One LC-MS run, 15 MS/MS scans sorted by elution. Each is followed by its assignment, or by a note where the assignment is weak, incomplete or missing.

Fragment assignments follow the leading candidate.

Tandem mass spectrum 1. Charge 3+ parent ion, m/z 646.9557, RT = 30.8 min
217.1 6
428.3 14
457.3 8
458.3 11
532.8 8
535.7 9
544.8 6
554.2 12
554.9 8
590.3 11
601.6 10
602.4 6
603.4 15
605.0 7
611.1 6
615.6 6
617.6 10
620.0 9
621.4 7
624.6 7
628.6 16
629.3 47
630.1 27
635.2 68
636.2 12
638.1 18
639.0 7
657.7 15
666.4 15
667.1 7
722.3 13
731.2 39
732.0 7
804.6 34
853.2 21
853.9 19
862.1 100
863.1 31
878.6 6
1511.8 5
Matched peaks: 428.3 = y4+ | 544.8 = y10++ | 601.6 = y11++ | 666.4 = y12++ | 804.6 = y14++ | 862.1 = y15++ | 217.1 = b2+ | 605.0 = b10++ | 1511.8 = b13+ | 535.7 = y10-H2O++ | 590.3 = b5-H2O+ | 657.7 = y12-H2O++ or y12-NH3++ | 722.3 = y13-H2O++ or y13-NH3++ | 731.2 = y13++ or y7+
Possible peptides:
#1 SEDFEENKDNSSEPLAK	90%
Modified residues: none
Intensity explained: 42%
Precursor neutral mass: 1937.845 Da

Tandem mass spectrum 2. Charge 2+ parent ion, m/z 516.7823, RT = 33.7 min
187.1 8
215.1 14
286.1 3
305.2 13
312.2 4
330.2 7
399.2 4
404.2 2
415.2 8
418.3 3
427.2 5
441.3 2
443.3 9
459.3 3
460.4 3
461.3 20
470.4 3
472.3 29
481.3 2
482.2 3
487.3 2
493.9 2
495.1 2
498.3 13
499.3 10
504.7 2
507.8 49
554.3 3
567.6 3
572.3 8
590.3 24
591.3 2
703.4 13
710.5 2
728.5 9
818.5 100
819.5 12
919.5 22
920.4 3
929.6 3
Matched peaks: 305.2 = y3+ | 404.2 = y4+ | 461.3 = y5+ | 590.3 = y6+ | 703.4 = y7+ | 818.5 = y8+ | 919.5 = y9+ | 460.4 = y9++ | 215.1 = b2+ | 330.2 = b3+ | 443.3 = b4+ | 728.5 = b7+ | 312.2 = b3-H2O+ | 554.3 = b5-H2O+ | 710.5 = b7-H2O+ | 187.1 = a2+ | 415.2 = a4+ | 507.8 = prec-H2O++ | 591.3 = y6+ 13C | 819.5 = y8+ 13C | 920.4 = y9+ 13C
Possible peptides:
#1 ITDLEGVSAK	99%
Modified residues: none
Intensity explained: 76%
Precursor neutral mass: 1031.550 Da

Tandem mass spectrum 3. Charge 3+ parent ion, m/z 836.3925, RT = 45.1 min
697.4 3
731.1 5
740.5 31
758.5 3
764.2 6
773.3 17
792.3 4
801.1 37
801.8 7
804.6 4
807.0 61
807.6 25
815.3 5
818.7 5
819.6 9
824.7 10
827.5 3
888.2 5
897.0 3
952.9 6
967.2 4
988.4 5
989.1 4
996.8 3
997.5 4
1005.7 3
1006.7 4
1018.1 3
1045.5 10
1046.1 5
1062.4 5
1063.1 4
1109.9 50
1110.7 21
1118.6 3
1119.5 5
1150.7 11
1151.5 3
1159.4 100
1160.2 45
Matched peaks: 1118.6 = y20++ | 1045.5 = b19++ | 1109.9 = b20++ | 1159.4 = b21++ | 773.3 = b21+++ | 807.0 = b22+++
Possible peptides:
#1 TGILIEDENDKKESSDEANEVTA	99%
Modified residues: none
Intensity explained: 45%
Precursor neutral mass: 2506.156 Da

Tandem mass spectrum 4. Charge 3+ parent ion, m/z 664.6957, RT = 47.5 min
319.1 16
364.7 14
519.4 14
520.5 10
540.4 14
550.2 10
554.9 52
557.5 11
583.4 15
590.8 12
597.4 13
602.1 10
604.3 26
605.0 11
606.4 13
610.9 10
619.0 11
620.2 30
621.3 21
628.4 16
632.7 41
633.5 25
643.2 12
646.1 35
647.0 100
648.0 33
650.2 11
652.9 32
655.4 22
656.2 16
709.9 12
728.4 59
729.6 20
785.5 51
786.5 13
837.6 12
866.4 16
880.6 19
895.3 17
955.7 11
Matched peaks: 319.1 = y3+ | 728.4 = y8+ | 364.7 = y8++ | 785.5 = y9+ | 955.7 = y11+ | 519.4 = b9++ | 554.9 = b10++ | 604.3 = b11++ | 632.7 = b12++ | 709.9 = b14++ | 837.6 = b17++ | 895.3 = b18++ | 647.0 = y14-H2O++ | 729.6 = y8+ 13C | 786.5 = y9+ 13C
Possible peptides:
#1 EKPQQAEIIAVGPGGVVDGK	90%
Modified residues: none
Intensity explained: 52%
Precursor neutral mass: 1991.065 Da

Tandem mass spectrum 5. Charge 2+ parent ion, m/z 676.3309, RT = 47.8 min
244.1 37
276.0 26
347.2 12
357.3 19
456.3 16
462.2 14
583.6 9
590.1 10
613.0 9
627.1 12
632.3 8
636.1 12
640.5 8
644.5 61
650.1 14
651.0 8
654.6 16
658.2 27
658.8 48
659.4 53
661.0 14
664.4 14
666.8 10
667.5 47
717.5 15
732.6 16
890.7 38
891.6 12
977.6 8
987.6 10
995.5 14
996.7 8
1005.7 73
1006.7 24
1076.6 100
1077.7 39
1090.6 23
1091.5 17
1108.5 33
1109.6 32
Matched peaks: 244.1 = y2+ | 357.3 = y3+ | 456.3 = y4+ | 732.6 = y6+ | 890.7 = y8+ | 1005.7 = y9+ | 1076.6 = y10+ | 276.0 = b2+ | 347.2 = b3+ | 462.2 = b4+ | 995.5 = b9+ | 1108.5 = b10+ | 987.6 = y9-H2O+ | 977.6 = b9-H2O+ | 1090.6 = b10-H2O+ | 667.5 = prec-H2O++ | 891.6 = y8+ 13C | 996.7 = b9+ 13C | 1006.7 = y9+ 13C | 1077.7 = y10+ 13C
Possible peptides:
#1 M[+15.9949]QADGTFEVLPK	99%
Modified residues: oxidation on M1
Intensity explained: 59%
Precursor neutral mass: 1350.647 Da

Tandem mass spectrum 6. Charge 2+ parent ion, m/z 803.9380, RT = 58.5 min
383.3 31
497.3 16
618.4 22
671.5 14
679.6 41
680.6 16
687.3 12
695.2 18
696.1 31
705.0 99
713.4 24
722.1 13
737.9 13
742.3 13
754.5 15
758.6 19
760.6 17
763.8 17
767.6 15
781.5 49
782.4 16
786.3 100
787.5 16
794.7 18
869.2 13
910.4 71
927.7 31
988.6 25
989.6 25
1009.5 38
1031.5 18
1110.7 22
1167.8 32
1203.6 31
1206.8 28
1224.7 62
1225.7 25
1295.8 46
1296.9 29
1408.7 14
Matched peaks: 781.5 = y7+ | 910.4 = y8+ | 1009.5 = y9+ | 1110.7 = y10+ | 1167.8 = y11+ | 1224.7 = y12+ | 1295.8 = y13+ | 1408.7 = y14+ | 705.0 = y14++ | 754.5 = y15++ | 383.3 = b4+ | 497.3 = b6+ | 927.7 = b10+ | 1203.6 = b12+ | 782.4 = y7+ 13C | 1225.7 = y12+ 13C | 1296.9 = y13+ 13C
Possible peptides:
#1 VVIAGGTVETFESAVK	99%
Modified residues: none
Intensity explained: 54%
Precursor neutral mass: 1605.861 Da

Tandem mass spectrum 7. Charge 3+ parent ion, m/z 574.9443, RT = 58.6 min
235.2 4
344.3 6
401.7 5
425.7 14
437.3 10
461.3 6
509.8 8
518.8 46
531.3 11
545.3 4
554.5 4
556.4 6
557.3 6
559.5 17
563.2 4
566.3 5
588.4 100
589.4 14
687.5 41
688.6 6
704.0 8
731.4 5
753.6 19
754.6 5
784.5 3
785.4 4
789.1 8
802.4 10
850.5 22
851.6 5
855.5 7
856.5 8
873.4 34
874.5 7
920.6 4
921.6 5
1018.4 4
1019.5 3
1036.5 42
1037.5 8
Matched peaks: 531.3 = y5+ | 588.4 = y6+ | 687.5 = y7+ | 344.3 = y7++ | 850.5 = y8+ | 425.7 = y8++ | 921.6 = y9+ | 461.3 = y9++ | 545.3 = b5+ | 731.4 = b7+ | 802.4 = b8+ | 401.7 = b8++ | 873.4 = b9+ | 437.3 = b9++ | 1036.5 = b10+ | 518.8 = b10++ | 704.0 = b14++ | 753.6 = b15++ | 789.1 = b16++ | 509.8 = b10-H2O++ | 559.5 = b11-H2O++ | 589.4 = y6+ 13C | 688.6 = y7+ 13C | 851.6 = y8+ 13C | 874.5 = b9+ 13C | 1037.5 = b10+ 13C
Possible peptides:
#1 NTDDVDAAAYVGDVVAK	99%
Modified residues: none
Intensity explained: 87%
Precursor neutral mass: 1721.811 Da

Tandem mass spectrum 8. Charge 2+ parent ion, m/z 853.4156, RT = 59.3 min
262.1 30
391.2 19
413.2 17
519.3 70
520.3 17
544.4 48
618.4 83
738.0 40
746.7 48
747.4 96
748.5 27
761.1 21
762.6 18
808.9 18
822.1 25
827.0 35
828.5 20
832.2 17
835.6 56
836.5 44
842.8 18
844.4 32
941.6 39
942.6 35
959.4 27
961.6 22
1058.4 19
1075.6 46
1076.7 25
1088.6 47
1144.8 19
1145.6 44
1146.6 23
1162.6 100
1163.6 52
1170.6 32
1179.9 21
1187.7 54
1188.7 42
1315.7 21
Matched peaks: 262.1 = y2+ | 391.2 = y3+ | 519.3 = y4+ | 618.4 = y5+ | 747.4 = y6+ | 961.6 = y8+ | 1075.6 = y9+ | 1162.6 = y10+ | 746.7 = y13++ | 544.4 = b5+ | 959.4 = b9+ | 1088.6 = b10+ | 1187.7 = b11+ | 1315.7 = b12+ | 413.2 = b4-H2O+ | 828.5 = b8-H2O+ | 941.6 = b9-H2O+ | 844.4 = prec-H2O++ | 520.3 = y4+ 13C | 748.5 = y6+ 13C | 1076.7 = y9+ 13C | 1163.6 = y10+ 13C | 1188.7 = b11+ 13C
Possible peptides:
#1 DVTDLSNTLEVQESR	99%
Modified residues: none
Intensity explained: 67%
Precursor neutral mass: 1704.817 Da

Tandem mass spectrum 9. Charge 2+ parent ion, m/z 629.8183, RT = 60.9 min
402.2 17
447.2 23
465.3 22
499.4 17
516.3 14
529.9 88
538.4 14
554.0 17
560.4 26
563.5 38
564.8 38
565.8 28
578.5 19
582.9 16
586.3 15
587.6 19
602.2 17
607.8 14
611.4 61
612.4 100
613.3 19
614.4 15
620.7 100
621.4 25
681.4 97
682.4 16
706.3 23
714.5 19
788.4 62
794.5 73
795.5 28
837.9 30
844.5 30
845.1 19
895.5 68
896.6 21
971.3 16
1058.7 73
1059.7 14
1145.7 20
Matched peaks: 681.4 = y5+ | 794.5 = y6+ | 895.5 = y7+ | 1058.7 = y8+ | 529.9 = y8++ | 1145.7 = y9+ | 465.3 = b4+ | 578.5 = b5+ | 560.4 = b5-H2O+ | 620.7 = prec-H2O++ | 682.4 = y5+ 13C | 795.5 = y6+ 13C | 896.6 = y7+ 13C | 1059.7 = y8+ 13C
Possible peptides:
#1 ISYTLDDYIR	99%
Modified residues: none
Intensity explained: 49%
Precursor neutral mass: 1257.622 Da

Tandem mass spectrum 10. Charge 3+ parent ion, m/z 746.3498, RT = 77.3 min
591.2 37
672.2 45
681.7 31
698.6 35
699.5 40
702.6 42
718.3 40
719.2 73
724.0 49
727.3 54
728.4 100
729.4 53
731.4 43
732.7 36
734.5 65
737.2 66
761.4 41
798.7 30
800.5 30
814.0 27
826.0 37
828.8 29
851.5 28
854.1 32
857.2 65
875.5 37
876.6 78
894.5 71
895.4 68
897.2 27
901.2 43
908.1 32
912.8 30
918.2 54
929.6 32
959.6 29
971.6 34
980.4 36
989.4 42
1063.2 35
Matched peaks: 591.2 = y5+ | 761.4 = y7+ | 876.6 = y8+ | 959.6 = y17++ | 681.7 = b12++ | 989.4 = y9+ or b18++
Possible peptides:
#1 YGVDIM[+15.9949]TM[+15.9949]TGFLDGIDESLK	90%
Modified residues: oxidation on M6 and oxidation on M8
Intensity explained: 14%
Precursor neutral mass: 2236.028 Da

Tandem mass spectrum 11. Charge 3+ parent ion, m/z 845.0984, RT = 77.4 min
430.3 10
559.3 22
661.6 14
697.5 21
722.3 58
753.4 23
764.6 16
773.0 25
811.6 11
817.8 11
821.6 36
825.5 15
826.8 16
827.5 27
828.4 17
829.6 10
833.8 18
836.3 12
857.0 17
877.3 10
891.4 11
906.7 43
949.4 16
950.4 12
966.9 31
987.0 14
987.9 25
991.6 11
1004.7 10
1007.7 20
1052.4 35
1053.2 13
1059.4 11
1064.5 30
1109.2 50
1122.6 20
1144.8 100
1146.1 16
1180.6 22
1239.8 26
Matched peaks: 430.3 = y4+ | 559.3 = y5+ | 722.3 = y6+ | 821.6 = y7+ | 1007.7 = y9+ | 1122.6 = y10+ | 833.8 = y16++ | 891.4 = y18++ | 1004.7 = y20++ | 1146.1 = y23++ | 753.4 = b7+ | 1239.8 = b13+ | 857.0 = b18++ | 906.7 = b19++ | 987.9 = b20++ | 1052.4 = b21++ | 1109.2 = b22++ | 1144.8 = b23++ | 1180.6 = b24++ | 697.5 = y13++ or b15-H2O++
Possible peptides:
#1 ELGIINIGGDGTVTADGEVYEIAAR	99%
Modified residues: none
Intensity explained: 64%
Precursor neutral mass: 2532.273 Da

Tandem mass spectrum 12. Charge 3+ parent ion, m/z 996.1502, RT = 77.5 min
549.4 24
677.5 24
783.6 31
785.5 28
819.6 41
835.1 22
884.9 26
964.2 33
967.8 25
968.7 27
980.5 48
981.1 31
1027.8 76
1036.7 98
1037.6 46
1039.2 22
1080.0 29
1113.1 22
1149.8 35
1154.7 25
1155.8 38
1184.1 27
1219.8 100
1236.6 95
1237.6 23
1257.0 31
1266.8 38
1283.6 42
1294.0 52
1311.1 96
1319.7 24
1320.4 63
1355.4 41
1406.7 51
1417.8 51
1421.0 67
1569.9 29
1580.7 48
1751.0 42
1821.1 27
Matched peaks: 549.4 = y5+ | 677.5 = y7+ | 1036.7 = y10+ | 1149.8 = y11+ | 1236.6 = y12+ | 1406.7 = y14+ | 1569.9 = y15+ | 785.5 = y15++ | 835.1 = y16++ | 980.5 = y18++ | 1027.8 = b9+ | 1417.8 = b12+ | 1580.7 = b13+ | 819.6 = b14++ | 1751.0 = b15+ | 1184.1 = b21++ | 1219.8 = b22++ | 1319.7 = b24++ | 1355.4 = b25++ | 1421.0 = b26++ | 1311.1 = b24-H2O++ | 1155.8 = b20++ or b10+ | 1037.6 = y10+ 13C | 1237.6 = y12+ 13C
Possible peptides:
#1 SLEQNDINIQYVYGLSLDDEGASIAMK	90%
Modified residues: none
Intensity explained: 69%
Precursor neutral mass: 2985.429 Da

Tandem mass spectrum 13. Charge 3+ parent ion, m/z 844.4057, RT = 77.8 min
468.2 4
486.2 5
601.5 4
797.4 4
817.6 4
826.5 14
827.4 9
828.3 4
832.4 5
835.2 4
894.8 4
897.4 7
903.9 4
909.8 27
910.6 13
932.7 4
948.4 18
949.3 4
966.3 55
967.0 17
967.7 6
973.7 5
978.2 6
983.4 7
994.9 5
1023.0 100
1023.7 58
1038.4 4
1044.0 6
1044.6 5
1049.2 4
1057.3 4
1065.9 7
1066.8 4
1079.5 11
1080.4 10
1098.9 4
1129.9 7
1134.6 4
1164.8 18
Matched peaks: 601.5 = y6+ | 797.4 = b7+ | 983.4 = b8+ | 966.3 = b16++ | 1044.0 = b18++ | 1164.8 = b20++ | 1079.5 = b9-H2O+
Possible peptides:
#1 VM[+15.9949]FQGFAWNLNSFDQEGVQLGK	60%
#2 other	40%
Precursor neutral mass: 2530.195 Da

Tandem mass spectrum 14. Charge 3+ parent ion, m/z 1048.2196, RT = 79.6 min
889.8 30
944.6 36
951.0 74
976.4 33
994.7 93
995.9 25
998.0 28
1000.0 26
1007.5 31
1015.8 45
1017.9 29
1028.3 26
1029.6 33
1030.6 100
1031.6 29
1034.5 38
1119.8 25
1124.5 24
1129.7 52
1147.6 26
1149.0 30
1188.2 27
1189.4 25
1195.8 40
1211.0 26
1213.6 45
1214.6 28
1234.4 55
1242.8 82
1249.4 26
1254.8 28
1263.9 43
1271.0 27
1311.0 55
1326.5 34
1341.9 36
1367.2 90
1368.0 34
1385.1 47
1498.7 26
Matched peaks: 944.6 = y8+ | 1015.8 = y9+ | 1129.7 = y10+ | 1242.8 = y11+ | 1341.9 = y12+ | 994.7 = b9+ | 951.0 = b17++ | 1007.5 = b18++ | 1271.0 = b23++ | 1385.1 = b25++ | 1498.7 = b27++ | 1326.5 = b24-H2O++ | 995.9 = b9+ 13C
Possible peptides:
#1 LLPVLEDTLSEYDNAQVLNADILEVDIK	90%
Modified residues: none
Intensity explained: 38%
Precursor neutral mass: 3141.637 Da

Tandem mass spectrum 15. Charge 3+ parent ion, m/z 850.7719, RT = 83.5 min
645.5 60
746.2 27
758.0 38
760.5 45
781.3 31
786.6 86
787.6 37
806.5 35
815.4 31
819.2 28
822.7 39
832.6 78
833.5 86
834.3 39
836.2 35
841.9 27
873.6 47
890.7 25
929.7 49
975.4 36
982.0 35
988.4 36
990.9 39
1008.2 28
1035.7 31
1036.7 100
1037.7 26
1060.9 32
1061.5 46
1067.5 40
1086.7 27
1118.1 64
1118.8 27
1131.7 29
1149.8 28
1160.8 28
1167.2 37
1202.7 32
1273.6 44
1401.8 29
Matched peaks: 645.5 = y7+ | 760.5 = y8+ | 873.6 = y9+ | 1036.7 = y10+ | 1149.8 = y11+ | 781.3 = y16++ | 1118.1 = y22++ | 1160.8 = b11+ | 1401.8 = b14+ | 758.0 = b15++ | 982.0 = b19++ | 1067.5 = b21++ | 1167.2 = b23++ | 1202.7 = b24++ | 1061.5 = b10+ or y21++ | 1131.7 = b22++ or y11-H2O+ | 1037.7 = y10+ 13C
Possible peptides:
#1 DSIISDVMEAVIGAIYIDGGIEAAK	90%
Modified residues: none
Intensity explained: 44%
Precursor neutral mass: 2549.294 Da

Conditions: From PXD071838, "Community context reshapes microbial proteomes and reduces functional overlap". Seven gut bacterial species were grown in YCFA medium with wheat straw fiber or fructose as single cultures, pairwise cultures and four-member consortia to test how community partners reshape each species' proteome. Cell pellets and culture supernatants were profiled by GeLC-MS/MS or fractionated shotgun proteomics. Pellets sonicated, supernatant proteins enriched with StrataClean beads; SDS-PAGE lanes cut and in-gel digested (pairwise pellets: S-Trap plus basic pH RP fractionation). C18 nanoLC 100 min gradient, CID on LTQ Orbitrap, Orbitrap Velos Pro or Orbitrap Elite. Protease for the digest: trypsin. Fragmentation technique: CID. Low-resolution MS/MS; allow 0.5 m/z on fragment masses.